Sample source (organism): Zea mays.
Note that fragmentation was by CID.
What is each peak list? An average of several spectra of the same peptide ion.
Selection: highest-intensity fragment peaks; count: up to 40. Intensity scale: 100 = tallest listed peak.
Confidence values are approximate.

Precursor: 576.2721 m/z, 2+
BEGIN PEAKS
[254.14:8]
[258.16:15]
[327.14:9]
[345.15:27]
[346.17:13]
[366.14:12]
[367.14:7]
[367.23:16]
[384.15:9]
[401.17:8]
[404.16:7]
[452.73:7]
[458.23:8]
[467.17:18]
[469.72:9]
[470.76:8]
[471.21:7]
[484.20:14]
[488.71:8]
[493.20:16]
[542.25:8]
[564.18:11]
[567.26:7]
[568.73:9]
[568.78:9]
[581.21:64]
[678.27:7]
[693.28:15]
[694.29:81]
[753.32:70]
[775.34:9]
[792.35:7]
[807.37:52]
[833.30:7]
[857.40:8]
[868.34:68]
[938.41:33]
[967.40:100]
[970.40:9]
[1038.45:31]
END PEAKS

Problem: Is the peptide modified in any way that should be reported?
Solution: Yes, carbamidomethylation on C3, carbamidomethylation on C7 and carbamidomethylation on C8.

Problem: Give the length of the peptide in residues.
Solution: A total of 9 residues.

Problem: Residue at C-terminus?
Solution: Lysine, i.e. K.

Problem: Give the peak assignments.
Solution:
- y7, 967.40
- y5, 694.29
- y4, 581.21
- y6, 807.37
- b3, 345.15
- y3, 467.17
- y7²⁺, 484.20
- y4-NH3, 564.18
- b3-H2O, 327.14
- b4, 458.23
- prec-H2O²⁺, 567.26

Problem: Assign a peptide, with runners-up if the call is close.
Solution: LAC(+57.02)ILNC(+57.02)C(+57.02)K
How sure: 0.99

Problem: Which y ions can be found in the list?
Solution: y3, y4, y5, y6 and y7.